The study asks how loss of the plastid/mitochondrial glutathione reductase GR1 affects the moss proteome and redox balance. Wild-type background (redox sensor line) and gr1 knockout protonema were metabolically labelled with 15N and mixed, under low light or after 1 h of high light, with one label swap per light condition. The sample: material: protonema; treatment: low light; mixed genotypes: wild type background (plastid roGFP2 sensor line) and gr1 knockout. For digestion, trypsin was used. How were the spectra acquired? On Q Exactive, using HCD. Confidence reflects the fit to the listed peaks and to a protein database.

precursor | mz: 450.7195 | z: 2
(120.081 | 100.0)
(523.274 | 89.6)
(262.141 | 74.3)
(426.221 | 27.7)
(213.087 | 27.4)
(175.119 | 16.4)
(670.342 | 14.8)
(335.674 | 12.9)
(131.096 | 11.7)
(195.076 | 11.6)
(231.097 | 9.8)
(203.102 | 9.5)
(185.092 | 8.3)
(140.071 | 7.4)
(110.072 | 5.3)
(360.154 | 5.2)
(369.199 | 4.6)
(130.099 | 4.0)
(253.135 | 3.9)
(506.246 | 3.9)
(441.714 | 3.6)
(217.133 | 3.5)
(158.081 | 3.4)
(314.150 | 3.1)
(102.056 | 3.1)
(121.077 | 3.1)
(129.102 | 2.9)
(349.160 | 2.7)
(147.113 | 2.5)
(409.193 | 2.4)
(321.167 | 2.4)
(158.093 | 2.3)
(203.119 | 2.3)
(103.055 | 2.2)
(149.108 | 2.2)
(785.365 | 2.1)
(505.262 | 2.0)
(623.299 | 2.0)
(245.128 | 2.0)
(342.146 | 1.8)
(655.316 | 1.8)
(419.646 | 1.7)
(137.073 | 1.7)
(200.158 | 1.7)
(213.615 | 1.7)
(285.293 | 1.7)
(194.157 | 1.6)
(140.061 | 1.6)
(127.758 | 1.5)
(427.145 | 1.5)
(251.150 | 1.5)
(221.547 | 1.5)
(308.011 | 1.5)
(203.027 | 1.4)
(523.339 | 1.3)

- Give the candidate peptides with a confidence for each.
  - ETFPGGHR [secure, 99%]

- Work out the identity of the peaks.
  120.081 is imm. F | 523.274 is y5 | 262.141 is y5^2 | 426.221 is y4 | 213.087 is b2-H2O | 175.119 is y1 | 670.342 is y6 | 335.674 is y6^2 | 231.097 is b2 | 203.102 is a2 | 110.072 is imm. H | 360.154 is b3-H2O | 369.199 is y3 | 506.246 is y5-NH3 | 441.714 is precursor-H2O^2 | 217.133 is FP-CO internal | 102.056 is a1 | 349.160 is PGGH internal | 409.193 is y4-NH3 | 158.093 is y1-NH3 | 245.128 is FP internal | 213.615 is y4^2

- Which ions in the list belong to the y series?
  y1, y3, y4, y5 and y6.